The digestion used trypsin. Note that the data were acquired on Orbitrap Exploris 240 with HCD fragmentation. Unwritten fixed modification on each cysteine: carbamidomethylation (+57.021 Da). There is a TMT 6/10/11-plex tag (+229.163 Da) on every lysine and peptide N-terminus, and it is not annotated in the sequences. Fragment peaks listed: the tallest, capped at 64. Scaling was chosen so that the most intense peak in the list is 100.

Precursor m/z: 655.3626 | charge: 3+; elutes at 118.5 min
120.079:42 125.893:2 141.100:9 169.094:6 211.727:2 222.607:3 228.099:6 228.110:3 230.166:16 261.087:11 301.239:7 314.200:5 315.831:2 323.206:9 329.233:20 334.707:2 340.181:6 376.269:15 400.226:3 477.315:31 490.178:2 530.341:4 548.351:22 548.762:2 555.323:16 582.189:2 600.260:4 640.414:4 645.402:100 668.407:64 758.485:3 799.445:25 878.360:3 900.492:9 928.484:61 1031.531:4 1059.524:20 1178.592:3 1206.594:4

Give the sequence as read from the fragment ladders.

The precursor ion at m/z 655.3626 carries charge 3+, so its neutral mass is 1963.066 Da.

Here is the y series, read from the C-terminus and starting from water plus a proton (19.018):
y1 376.269: +357.251 = K(+229.16)
y2 477.315: +101.046 = T
y3 548.351: +71.036 = A
y4 645.402: +97.051 = P
y5 758.485: +113.083 = L/I
Gap between the last y ion and the whole peptide (MH+): 1205.59 = a gap, not read here

We read the b series from the N-terminus, starting from a proton (1.007):
b1 329.233: +328.226 = V with the terminal +229.16
b3 555.323: +226.090 = a gap, perhaps E + P
b4 668.407: +113.084 = L/I
b5 799.445: +131.038 = M
b6 928.484: +129.039 = E
b7 1059.524: +131.040 = M
b8 1206.594: +147.070 = F

The steps fix V[226.090 Da]LMEMFLPATK, where a mass stands for residues that they leave open. I and L are not distinguished.

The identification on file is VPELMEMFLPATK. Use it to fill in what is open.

The gap of 226.090 is PE, calculated 226.095.
Its calculated mass is 1963.093 Da, and the precursor gives 1963.066.

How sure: secure
Identified fragments:
| m/z | ion |
|---|---|
| 120.08 | imm F |
| 141.10 | int. PA-CO |
| 169.09 | int. PA |
| 230.17 | whole tag |
| 261.09 | int. ME |
| 301.24 | a1 |
| 314.20 | y4-H2O++ |
| 323.21 | y4++ |
| 329.23 | b1 |
| 340.18 | int. PEL |
| 376.27 | y1 |
| 477.32 | y2 |
| 530.34 | y3-H2O |
| 548.35 | y3 |
| 555.32 | b3 |
| 600.26 | int. PELME |
| 640.41 | a4 |
| 645.40 | y4 |
| 668.41 | b4 |
| 758.49 | y5 |
| 799.45 | b5 |
| 900.49 | a6 |
| 928.48 | b6 |
| 1031.53 | a7 |
| 1059.52 | b7 |
| 1178.59 | a8 |
| 1206.59 | b8 |